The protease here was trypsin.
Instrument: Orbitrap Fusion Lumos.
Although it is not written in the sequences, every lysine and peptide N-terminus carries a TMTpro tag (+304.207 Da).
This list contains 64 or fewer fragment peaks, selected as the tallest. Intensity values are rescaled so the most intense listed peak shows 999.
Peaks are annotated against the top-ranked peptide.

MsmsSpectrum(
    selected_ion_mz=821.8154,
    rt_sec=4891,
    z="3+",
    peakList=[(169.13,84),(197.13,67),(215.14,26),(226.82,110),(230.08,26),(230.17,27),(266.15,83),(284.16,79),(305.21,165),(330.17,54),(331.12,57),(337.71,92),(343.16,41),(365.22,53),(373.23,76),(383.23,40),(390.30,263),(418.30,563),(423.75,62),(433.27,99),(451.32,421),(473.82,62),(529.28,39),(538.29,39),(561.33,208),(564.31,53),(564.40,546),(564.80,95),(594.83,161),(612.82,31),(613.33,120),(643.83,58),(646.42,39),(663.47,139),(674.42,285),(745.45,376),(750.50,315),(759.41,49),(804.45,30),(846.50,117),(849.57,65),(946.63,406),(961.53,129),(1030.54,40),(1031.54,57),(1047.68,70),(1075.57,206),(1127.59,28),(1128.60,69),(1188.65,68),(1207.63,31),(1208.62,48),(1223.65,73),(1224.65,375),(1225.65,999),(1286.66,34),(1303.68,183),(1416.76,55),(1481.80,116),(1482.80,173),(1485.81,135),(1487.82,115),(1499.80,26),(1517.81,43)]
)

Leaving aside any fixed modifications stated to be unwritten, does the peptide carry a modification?
No reportable modification.

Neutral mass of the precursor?
That works out to 2462.424 Da: (m/z − 1.00728) × 3.

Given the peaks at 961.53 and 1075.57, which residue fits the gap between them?
The observed gap, 114.04, agrees with the residue mass of asparagine (N), 114.04.

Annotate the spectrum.
169.13 → internal PV-CO
197.13 → internal PV
215.14 → internal IT
230.08 → internal DN
266.15 → internal PVS-H2O
284.16 → internal PVS
305.21 → cleaved tag
330.17 → internal DIT
331.12 → internal TDN
343.16 → internal DNI
383.23 → internal PVSV
433.27 → b1
451.32 → y1
473.82 → y6^2
561.33 → b2
564.40 → y2
646.42 → a3
663.47 → y3
674.42 → b3
745.45 → b4
750.50 → y4
846.50 → b5
849.57 → y5
946.63 → y6
961.53 → b6
1047.68 → y7
1075.57 → b7
1188.65 → b8
1286.66 → b9-NH3
1303.68 → b9
1416.76 → b10
1499.80 → b11-H2O
1517.81 → b11

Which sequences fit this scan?
QQLATDNIDITPVSVIK
Reliability: almost certain, 99%

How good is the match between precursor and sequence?
The m/z calculates to 821.8153, so the error is +0.1 ppm.

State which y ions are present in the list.
y1, y2, y3, y4, y5, y6 and y7.

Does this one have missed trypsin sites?
The peptide contains none.

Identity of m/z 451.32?
Assignment for m/z 451.32: y1, i.e. the last residue (K), charge 1+.